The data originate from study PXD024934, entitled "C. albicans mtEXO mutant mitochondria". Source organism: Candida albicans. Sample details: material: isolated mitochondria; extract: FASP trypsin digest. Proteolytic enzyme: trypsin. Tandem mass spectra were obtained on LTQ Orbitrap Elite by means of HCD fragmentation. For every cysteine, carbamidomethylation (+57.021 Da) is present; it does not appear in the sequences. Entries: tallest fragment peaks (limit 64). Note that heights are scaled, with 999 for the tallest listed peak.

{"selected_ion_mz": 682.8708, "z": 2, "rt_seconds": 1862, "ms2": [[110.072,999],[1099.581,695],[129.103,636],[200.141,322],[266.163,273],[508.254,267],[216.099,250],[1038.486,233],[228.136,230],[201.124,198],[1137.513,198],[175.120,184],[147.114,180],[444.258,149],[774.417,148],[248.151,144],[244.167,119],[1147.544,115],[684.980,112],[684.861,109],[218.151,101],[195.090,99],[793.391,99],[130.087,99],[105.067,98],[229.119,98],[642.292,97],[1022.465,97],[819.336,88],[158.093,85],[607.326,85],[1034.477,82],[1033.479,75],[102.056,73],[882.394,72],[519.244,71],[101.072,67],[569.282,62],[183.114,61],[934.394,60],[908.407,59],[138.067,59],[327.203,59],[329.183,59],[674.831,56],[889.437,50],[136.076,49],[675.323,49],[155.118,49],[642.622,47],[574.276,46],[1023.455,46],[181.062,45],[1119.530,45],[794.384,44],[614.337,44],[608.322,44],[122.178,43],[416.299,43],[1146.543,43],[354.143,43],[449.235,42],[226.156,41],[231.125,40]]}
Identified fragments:
175.12,y1
774.42,y7
889.44,y8
1099.58,y10
614.34,y11 2+
266.16,b2
158.09,y1-NH3
248.15,b2-H2O
327.20,internal-VVQ
101.07,immonium Q
102.06,immonium E
110.07,immonium H
Candidate sequences:
1) HKPLDGESVVQR, probable
Modified residues: none
Molecular formula: C58H97N19O19
Calculated mass: 1363.7208 Da
Precursor mass error: +4.6 ppm
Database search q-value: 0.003
Protein match: Small ribosomal subunit protein mS23 (RSM25, Q5AQ57)
Location: 146-157
Protein's organism: Candida albicans
Observed mass: 1363.727 Da
Termini: one end was not made by the enzyme
Order taken from the database: P3-L4, G6-Q11